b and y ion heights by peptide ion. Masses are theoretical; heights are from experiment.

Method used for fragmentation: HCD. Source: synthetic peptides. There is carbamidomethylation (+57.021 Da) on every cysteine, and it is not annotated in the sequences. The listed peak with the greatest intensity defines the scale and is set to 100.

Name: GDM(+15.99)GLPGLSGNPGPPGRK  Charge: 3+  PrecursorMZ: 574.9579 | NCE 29
• [617.339,100.0] y13 2+
• [708.415,10.9] y7
• [490.197,7.7] b5
• [702.391,7.7] y15 2+
• [377.113,4.4] b4
• [554.341,3.9] y5
• [354.711,3.8] y7 2+
• [568.812,3.3] y12 2+
• [320.091,2.9] b3
• [673.881,2.9] y14 2+
• [966.512,2.1] y10
• [483.759,1.7] y10 2+
• [879.480,1.7] y9
• [611.362,1.7] y6
• [540.301,1.7] y11 2+
• [277.674,1.1] y5 2+
• [775.909,0.8] y16 2+
• [822.458,0.8] y8
• [457.288,0.8] y4
• [1136.617,0.6] y12
• [757.355,0.5] b8
• [440.243,0.5] y9 2+
• [1079.596,0.4] y11
• [147.113,0.4] y1
• [1233.670,0.3] y13
• [411.733,0.3] y8 2+
• [644.271,0.3] b7
• [173.056,0.3] b2
• [587.249,0.3] b6
• [901.408,0.2] b10

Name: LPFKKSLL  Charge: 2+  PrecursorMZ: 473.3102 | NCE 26
• [416.768,100.0] y7 2+
• [407.763,11.6] b7 2+
• [735.476,8.0] y6
• [351.221,7.7] b6 2+
• [832.529,6.5] y7
• [211.144,5.3] b2
• [368.242,4.5] y6 2+
• [588.408,2.5] y5
• [132.102,2.4] y1
• [460.313,2.2] y4
• [701.434,2.1] b6
• [814.519,1.2] b7
• [245.186,0.9] y2
• [358.213,0.8] b3
• [614.402,0.6] b5
• [486.307,0.5] b4
• [332.218,0.2] y3
• [307.705,0.1] b5 2+

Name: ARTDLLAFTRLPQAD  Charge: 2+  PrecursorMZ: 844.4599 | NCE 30
• [444.220,100.0] b4
• [777.941,57.3] b14 2+
• [1244.700,54.3] y11
• [430.193,46.2] y4
• [573.325,35.1] b10 2+
• [1018.532,27.0] y9
• [629.867,19.5] b11 2+
• [1131.616,19.1] y10
• [742.423,18.4] b13 2+
• [800.426,15.2] y7
• [947.495,14.8] y8
• [670.388,13.8] b6
• [741.425,13.4] b7
• [1460.774,12.6] y13
• [228.146,11.8] b2
• [543.277,11.2] y5
• [888.494,11.0] b8
• [557.304,7.3] b5
• [329.193,4.7] b3
• [699.378,4.6] y6
• [1359.727,4.4] y12
• [1145.643,3.5] b10
• [134.045,3.0] y1

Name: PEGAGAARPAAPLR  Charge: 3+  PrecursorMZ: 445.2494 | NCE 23
• [554.323,100.0] y12 2+
• [618.844,57.8] y13 2+
• [227.103,20.0] b2
• [490.293,14.4] y10 2+
• [525.812,5.2] y11 2+
• [355.683,4.8] b8 2+
• [355.161,3.5] b4
• [175.119,3.2] y1
• [624.383,2.8] y6
• [284.124,2.7] b3
• [580.315,2.2] b13 2+
• [461.783,1.6] y9 2+
• [426.264,1.2] y8 2+
• [475.246,1.1] b11 2+
• [523.773,1.0] b12 2+

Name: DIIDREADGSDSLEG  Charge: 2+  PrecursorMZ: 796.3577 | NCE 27
• [1274.550,100.0] b12
• [1387.634,64.8] b13
• [928.437,57.1] b8
• [637.778,54.3] b12 2+
• [1187.517,46.1] b11
• [813.410,42.0] b7
• [229.118,38.2] b2
• [205.082,31.7] y2
• [1072.491,29.2] b10
• [594.262,18.3] b11 2+
• [985.458,16.8] b9
• [318.166,13.2] y3
• [742.373,12.8] b6
• [1250.513,10.7] y12
• [613.330,9.5] b5
• [536.749,9.1] b10 2+
• [342.202,6.6] b3
• [1363.597,5.8] y13
• [694.320,5.6] b13 2+
• [758.842,4.5] b14 2+
• [779.305,3.8] y8
• [405.198,3.6] y4
• [664.278,3.3] y7
• [493.233,2.6] b9 2+
• [520.225,2.4] y5
• [1135.486,2.4] y11
• [457.229,2.0] b4

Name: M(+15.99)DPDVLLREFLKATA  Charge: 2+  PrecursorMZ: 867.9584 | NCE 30
• [736.927,100.0] y13 2+
• [772.911,67.0] b13 2+
• [263.070,36.5] b2
• [390.235,33.8] y4
• [1345.682,32.0] b11
• [823.435,27.8] b14 2+
• [1232.598,13.7] b10
• [574.218,13.6] b5
• [475.149,12.3] b4
• [1472.847,11.7] y13
• [1161.699,11.1] y10
• [616.803,10.0] b10 2+
• [1048.615,8.2] y9
• [543.268,8.0] b9 2+
• [687.302,7.9] b6
• [191.103,7.5] y2
• [630.887,7.5] y11 2+
• [935.531,7.2] y8
• [503.319,6.9] y5
• [673.345,6.8] b11 2+
• [1260.767,6.2] y11
• [1085.530,5.6] b9
• [800.386,4.4] b7
• [262.140,4.2] y3
• [360.122,3.1] b3
• [1375.794,2.7] y12
• [779.430,2.1] y7
• [956.487,2.1] b8
• [794.441,2.0] y14 2+
• [650.387,1.9] y6
• [1544.814,1.0] b13

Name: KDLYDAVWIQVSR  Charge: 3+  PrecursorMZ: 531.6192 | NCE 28
• [489.278,100.0] y4
• [805.409,70.0] b7
• [602.362,63.1] y5
• [788.441,60.3] y6
• [706.341,46.7] b6
• [991.488,35.2] b8
• [361.219,32.9] y3
• [394.724,14.7] y6 2+
• [635.304,12.4] b5
• [262.151,11.1] y2
• [301.685,9.6] y5 2+
• [1104.572,5.1] b9
• [496.248,4.9] b8 2+
• [520.277,4.4] b4
• [175.119,4.2] y1
• [245.143,2.8] y4 2+
• [244.129,2.3] b2
• [887.510,2.1] y7
• [357.213,1.6] b3
• [353.674,1.5] b6 2+
• [552.790,0.8] b9 2+
• [1232.631,0.5] b10
• [403.208,0.5] b7 2+